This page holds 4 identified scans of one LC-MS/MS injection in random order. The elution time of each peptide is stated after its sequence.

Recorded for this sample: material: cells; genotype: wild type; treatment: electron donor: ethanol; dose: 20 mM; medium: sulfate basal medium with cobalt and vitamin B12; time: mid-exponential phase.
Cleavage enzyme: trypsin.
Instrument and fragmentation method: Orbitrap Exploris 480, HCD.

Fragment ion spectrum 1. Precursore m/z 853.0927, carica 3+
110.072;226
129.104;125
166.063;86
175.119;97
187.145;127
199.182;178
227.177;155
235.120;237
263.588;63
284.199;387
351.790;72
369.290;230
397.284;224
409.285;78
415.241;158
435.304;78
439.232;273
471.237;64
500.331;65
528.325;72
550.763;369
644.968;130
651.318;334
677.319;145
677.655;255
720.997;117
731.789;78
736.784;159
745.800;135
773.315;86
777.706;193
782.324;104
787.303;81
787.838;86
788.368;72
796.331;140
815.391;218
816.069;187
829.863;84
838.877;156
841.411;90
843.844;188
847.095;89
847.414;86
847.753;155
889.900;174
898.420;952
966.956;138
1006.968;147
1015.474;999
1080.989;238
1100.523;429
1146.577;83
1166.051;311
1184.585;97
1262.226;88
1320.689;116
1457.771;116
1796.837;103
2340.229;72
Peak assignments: {"y1 +R": 175.119, "y3 +YT": 439.232, "y5 +PD": 651.318, "y6 +H": 788.368, "y9 +PTN": 1100.523, "y9++": 550.763, "y15++": 898.420, "y16++ +H": 966.956, "y17++ +P": 1015.474, "y18++ +M": 1080.989, "y20++ +GL": 1166.051, "y20+++": 777.706, "y21+++ +L": 815.391, "b2 +IL": 227.177, "b3 +G": 284.199, "b4 +L": 397.284, "b5 +M": 528.325, "b12": 1320.689, "y15-NH3++": 889.900, "y17-NH3++": 1006.968, "a2": 199.182, "a4": 369.290, "a5": 500.331, "parent-H2O+++": 847.095, "parent-NH3+++": 847.414, "internal PH": 235.120, "internal LGLM": 415.241, "imm. H": 110.072, "parent-NH3+++ 13C": 847.753}
Candidates:
- ILGLMPHPEAFNHPTNHPDYTR: 99%
Eluted at 23.4 min

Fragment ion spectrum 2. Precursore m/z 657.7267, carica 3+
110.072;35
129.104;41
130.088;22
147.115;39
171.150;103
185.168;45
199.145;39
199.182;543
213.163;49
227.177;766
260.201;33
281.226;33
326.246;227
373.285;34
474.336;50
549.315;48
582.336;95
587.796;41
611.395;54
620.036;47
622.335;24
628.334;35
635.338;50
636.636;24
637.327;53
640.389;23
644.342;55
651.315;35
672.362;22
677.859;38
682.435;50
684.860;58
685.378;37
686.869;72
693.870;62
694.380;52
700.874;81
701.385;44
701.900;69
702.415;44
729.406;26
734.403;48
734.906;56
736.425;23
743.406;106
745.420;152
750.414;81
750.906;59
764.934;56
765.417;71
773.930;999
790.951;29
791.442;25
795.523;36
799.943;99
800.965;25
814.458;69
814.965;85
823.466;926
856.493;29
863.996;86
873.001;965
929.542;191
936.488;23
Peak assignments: {"y1 +K": 147.115, "y2 +L": 260.201, "y3 +L": 373.285, "y4 +T": 474.336, "y5 +H": 611.395, "y6 +A": 682.435, "y7 +L": 795.523, "y13++": 701.900, "y14++ +S": 745.420, "y15++ +G": 773.930, "y16++ +V": 823.466, "y16+++": 549.315, "y17++ +V": 873.001, "y17+++": 582.336, "y18++ +L": 929.542, "y18+++": 620.036, "b2 +IL": 227.177, "b3 +V": 326.246, "b16++": 799.943, "b17++ +L": 856.493, "y1-H2O": 129.104, "y1-NH3": 130.088, "y14-H2O++": 736.425, "y15-H2O++": 764.934, "y15-NH3++": 765.417, "y16-H2O++": 814.458, "y16-NH3++": 814.965, "y17-H2O++": 863.996, "b16-H2O++": 790.951, "b16-NH3++": 791.442, "a2": 199.182, "internal VV-CO": 171.150, "internal LV-CO": 185.168, "internal VV": 199.145, "internal LV": 213.163, "imm. H": 110.072}
Candidates:
- ILVVGSGGREHALAHTLLK: 99%
Eluted at 20.1 min

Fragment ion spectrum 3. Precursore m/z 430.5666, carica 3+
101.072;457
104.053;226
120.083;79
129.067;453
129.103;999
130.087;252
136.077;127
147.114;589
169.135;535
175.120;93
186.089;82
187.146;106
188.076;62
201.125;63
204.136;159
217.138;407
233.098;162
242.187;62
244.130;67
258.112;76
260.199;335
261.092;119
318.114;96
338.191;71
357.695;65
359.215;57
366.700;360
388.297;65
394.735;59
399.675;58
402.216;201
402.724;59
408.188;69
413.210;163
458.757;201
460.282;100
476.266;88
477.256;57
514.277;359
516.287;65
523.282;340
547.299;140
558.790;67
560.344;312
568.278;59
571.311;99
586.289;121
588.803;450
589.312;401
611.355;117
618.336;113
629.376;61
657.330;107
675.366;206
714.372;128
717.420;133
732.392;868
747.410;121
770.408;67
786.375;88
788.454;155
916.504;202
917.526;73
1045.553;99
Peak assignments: {"y1 +K": 147.114, "y2 +L": 260.199, "y4 +AE": 460.282, "y5 +E": 589.312, "y6 +K": 717.420, "y6++": 359.215, "y7 +A": 788.454, "y7++": 394.735, "y9 +GA": 916.504, "y9++": 458.757, "y10 +E": 1045.553, "y10++": 523.282, "y11++ +M": 588.803, "y1-H2O": 129.103, "y1-NH3": 130.087, "y2-H2O": 242.187, "y5-H2O": 571.311, "y10-H2O++": 514.277, "a2": 217.138, "internal EGA": 258.112, "internal MEG": 318.114, "imm. M": 104.053}
Candidates:
- LMEGAAKEAELK: 99%
Likely co-fragmented peptide: AATAAGFPR/2 at m/z 431.24, with y1 175.120, b3 244.130, y4 476.266, y5 547.299, y6 618.336
Eluted at 13.3 min

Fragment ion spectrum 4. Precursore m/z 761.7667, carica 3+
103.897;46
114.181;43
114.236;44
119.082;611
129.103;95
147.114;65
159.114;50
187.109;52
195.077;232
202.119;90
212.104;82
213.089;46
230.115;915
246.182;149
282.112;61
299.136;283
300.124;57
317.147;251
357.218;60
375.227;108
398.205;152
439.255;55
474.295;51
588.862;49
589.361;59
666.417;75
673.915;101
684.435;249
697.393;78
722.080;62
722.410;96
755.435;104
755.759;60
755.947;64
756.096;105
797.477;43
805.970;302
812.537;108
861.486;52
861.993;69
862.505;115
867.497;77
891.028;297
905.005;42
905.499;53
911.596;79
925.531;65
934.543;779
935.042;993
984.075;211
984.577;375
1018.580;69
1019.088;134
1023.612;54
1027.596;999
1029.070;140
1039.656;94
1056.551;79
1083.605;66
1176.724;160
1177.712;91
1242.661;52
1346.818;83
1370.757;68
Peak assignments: {"y1 +K": 147.114, "y2 +V": 246.182, "y3 +E": 375.227, "y4 +V": 474.295, "y6 +PL": 684.435, "y7 +K": 812.537, "y8 +V": 911.596, "y9 +Q": 1039.656, "y10 +H": 1176.724, "y10++": 588.862, "y12 +GL": 1346.818, "y12++": 673.915, "y13++ +Y": 755.435, "y14++ +T": 805.970, "y15++ +I": 862.505, "y16++ +G": 891.028, "y17++ +S": 934.543, "y18++ +V": 984.075, "y19++ +S": 1027.596, "b2 +TQ": 230.115, "b3 +S": 317.147, "b17++": 905.499, "y1-H2O": 129.103, "y3-H2O": 357.218, "y6-H2O": 666.417, "y17-H2O++": 925.531, "y19-H2O++": 1018.580, "y19-NH3++": 1019.088, "b2-H2O": 212.104, "b2-NH3": 213.089, "b3-H2O": 299.136, "b3-NH3": 300.124, "b4-H2O": 398.205, "a2": 202.119, "parent-H2O+++": 755.759, "parent-NH3+++": 756.096, "internal SV-CO": 159.114, "internal SV": 187.109, "internal PLVE": 439.255, "y10++ 13C": 589.361, "y17++ 13C": 935.042, "y18++ 13C": 984.577}
Candidates:
- TQSVSGITYGLHQVKPLVEVK: 99%
Eluted at 25.7 min